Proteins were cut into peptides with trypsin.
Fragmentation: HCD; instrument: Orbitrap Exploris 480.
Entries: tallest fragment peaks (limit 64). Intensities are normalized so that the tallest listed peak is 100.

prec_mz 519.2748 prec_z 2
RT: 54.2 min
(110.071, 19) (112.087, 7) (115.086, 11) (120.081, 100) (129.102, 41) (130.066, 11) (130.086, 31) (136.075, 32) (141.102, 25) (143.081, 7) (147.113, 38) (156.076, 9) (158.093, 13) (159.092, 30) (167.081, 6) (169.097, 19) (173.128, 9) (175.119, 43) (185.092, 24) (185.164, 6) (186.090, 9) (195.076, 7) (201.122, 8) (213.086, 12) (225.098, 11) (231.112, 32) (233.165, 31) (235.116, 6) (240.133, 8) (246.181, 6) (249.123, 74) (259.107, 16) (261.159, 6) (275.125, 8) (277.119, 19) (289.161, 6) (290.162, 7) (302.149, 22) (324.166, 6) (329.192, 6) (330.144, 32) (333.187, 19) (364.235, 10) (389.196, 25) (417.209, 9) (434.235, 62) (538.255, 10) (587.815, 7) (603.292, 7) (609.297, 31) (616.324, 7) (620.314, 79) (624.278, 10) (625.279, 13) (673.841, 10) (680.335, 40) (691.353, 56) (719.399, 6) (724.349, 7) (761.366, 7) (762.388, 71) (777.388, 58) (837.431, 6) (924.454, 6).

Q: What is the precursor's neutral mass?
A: 1036.535 Da = 2 × (m/z − 1.00728).

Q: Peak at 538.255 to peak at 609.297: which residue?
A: The observed gap, 71.042, agrees with the residue mass of alanine (A), 71.037.

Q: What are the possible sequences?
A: FLPAAEYAR
Estimated confidence: 0.98

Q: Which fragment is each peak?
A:
175.12: y1
538.26: y4
609.30: y5
680.34: y6
777.39: y7
389.20: y7^2+
261.16: b2
158.09: y1-17
233.17: a2
240.13: internal-PAA
112.09: Imm-R-17
120.08: Imm-F
136.08: Imm-Y
Probable co-eluting peptide: EFAAWTGTR (2+), giving b2 277.12, y3 333.19, y4 434.24, y5 620.31, y6 691.35, y7 762.39